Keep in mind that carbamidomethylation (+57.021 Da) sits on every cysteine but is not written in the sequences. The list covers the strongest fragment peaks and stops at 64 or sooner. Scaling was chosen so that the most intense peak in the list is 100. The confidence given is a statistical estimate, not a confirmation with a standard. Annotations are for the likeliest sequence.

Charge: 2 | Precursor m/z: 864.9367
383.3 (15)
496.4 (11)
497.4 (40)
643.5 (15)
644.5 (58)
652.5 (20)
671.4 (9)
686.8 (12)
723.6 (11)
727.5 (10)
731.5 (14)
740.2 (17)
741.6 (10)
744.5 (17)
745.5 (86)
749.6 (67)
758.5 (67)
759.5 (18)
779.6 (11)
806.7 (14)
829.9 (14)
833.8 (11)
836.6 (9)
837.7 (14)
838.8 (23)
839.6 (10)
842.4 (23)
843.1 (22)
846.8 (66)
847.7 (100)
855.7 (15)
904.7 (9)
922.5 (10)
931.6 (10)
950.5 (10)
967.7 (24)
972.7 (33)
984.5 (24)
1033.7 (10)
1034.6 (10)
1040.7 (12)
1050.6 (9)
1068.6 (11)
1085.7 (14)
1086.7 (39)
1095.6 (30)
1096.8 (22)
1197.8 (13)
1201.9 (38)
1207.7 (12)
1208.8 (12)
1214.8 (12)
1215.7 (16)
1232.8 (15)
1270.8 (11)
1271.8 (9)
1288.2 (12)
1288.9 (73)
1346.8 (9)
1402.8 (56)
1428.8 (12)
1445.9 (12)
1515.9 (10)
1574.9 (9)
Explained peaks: y3 383.3 | y4 497.4 | y5 644.5 | y6 745.5 | y8 972.7 | y9 1086.7 | y10 1201.9 | y11 1288.9 | y12 1402.8 | y13 1515.9 | y13++ 758.5 | b6 643.5 | b9 984.5 | b10 1085.7 | b11 1232.8 | b12 1346.8 | b13 1445.9 | b14 1574.9 | y6-H2O 727.5 | y11-H2O 1270.8 | y13-H2O++ 749.6 | b9-NH3 967.7 | b11-H2O 1214.8 | b11-NH3 1215.7 | b13-NH3 1428.8 | b10-NH3 or y9-H2O 1068.6 | y11-H2O iso1 1271.8
Putative peptide: VNLNSDNNLTFNVEK[Label:13C(6)15N(2)] [secure]
Mods: a heavy SILAC label on K15; Elemental formula: C67[13C]6H117N19[15N]2O27; Precursor error: +1.1 ppm; Explained intensity: 55%; From protein: Chaperone protein ClpB (clpB, Q99VB5); Neutral mass: 1727.859 Da

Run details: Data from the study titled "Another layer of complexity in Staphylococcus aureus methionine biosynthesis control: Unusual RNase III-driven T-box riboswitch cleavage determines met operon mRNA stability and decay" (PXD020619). The origin of the sample is Staphylococcus aureus subsp. aureus str. Newman. Protease used: trypsin. Fragmentation was carried out by CID. Fragment m/z values are accurate only to about 0.5.